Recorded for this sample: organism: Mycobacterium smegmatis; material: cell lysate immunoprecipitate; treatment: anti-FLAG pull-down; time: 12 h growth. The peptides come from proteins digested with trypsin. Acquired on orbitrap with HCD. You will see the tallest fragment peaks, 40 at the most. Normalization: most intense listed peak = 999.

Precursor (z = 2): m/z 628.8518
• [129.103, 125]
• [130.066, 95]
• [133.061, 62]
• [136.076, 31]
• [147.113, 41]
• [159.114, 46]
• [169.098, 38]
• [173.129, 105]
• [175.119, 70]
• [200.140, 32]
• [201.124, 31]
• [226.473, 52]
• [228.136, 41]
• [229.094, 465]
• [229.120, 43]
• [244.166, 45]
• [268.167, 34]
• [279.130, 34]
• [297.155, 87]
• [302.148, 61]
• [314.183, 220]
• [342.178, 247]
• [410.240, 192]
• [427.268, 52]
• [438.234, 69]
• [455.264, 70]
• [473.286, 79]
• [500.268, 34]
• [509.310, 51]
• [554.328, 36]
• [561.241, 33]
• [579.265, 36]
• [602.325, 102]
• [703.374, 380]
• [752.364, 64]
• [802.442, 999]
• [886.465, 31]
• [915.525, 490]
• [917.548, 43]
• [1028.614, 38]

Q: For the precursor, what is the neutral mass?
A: Neutral mass: 1255.689 Da; formula: (m/z − 1.00728) × 2.

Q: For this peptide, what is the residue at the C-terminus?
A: Arginine [R].

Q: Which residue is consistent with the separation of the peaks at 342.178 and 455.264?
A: Spacing 113.086 -> leucine or isoleucine (L/I), residue mass 113.084.

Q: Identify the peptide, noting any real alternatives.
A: GGNLIVTEQGIR - firm

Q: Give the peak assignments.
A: 173.129 internal-VT-CO; 175.119 y(1); 200.140 internal-NL-CO; 201.124 internal-VT; 228.136 internal-NL; 229.094 b(3); 314.183 a(4); 342.178 b(4); 427.268 a(5); 438.234 b(5)-NH3; 455.264 b(5); 473.286 y(4); 554.328 b(6); 602.325 y(5); 703.374 y(6); 802.442 y(7); 915.525 y(8); 1028.614 y(9)